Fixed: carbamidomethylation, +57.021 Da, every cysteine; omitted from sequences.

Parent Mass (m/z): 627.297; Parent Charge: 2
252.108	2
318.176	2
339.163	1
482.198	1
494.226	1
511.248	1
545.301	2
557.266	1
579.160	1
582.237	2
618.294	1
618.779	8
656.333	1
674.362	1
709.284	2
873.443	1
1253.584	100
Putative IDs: {"HNEEAQNLNGK": "fairly confident"}
Modified residues: none
Formula: C50H80N18O20
Calculated monoisotopic mass: 1252.5796 Da
Intensity explained: 92%
Organism: Saccharomyces cerevisiae
Peak labels:
| m/z | ion |
|---|---|
| 1253.584 | precursor |
| 618.779 | precursor-NH3++ |
| 709.284 | b6 |
| 318.176 | y3 |
| 252.108 | b2 |
| 545.301 | y5 |
| 873.443 | y8 |
| 656.333 | y6-NH3 |
| 618.294 | precursor-H2O++ |

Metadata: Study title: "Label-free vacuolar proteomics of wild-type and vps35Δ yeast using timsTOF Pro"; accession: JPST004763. Sample organism: Saccharomyces cerevisiae. Experimental condition: strain: BY4741; material: isolated vacuoles; genotype: vps35 deletion; time: stationary phase. The peptides result from digestion with trypsin. Run on timsTOF Pro.